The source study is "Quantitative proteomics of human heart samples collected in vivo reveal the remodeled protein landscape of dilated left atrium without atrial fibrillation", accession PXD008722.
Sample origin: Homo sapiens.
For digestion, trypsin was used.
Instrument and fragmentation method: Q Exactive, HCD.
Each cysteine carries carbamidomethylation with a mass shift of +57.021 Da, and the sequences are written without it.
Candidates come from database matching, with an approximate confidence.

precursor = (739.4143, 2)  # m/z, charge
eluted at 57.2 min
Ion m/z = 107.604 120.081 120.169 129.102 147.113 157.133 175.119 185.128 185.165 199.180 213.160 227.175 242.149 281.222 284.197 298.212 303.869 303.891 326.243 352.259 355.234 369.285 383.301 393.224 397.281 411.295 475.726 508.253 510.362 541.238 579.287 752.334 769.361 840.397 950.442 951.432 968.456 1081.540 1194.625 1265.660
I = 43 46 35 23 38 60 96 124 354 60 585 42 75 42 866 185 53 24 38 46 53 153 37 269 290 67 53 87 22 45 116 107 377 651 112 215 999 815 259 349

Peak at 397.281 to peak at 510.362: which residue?
It works out to 113.081, which fits leucine or isoleucine (L/I) (residue mass 113.084).

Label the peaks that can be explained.
175.12,y1
393.22,y3
508.25,y4
579.29,y5
769.36,y6
840.40,y7
968.46,y8
1081.54,y9
1194.63,y10
1265.66,y11
213.16,b2
284.20,b3
397.28,b4
510.36,b5
752.33,y6-NH3
950.44,y8-H2O
951.43,y8-NH3
475.73,y8-H2O++
185.17,a2
369.29,a4
157.13,internal LA-CO
185.13,internal LA
199.18,internal LI-CO
227.18,internal LI
242.15,internal IQ
298.21,internal LAL
355.23,internal LIQ
411.30,internal LALI
120.08,F immonium

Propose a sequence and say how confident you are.
VLALIQAW[Trp->Kynurenin]ADAFR
Reliability: 90%

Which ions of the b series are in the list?
b2, b3, b4 and b5.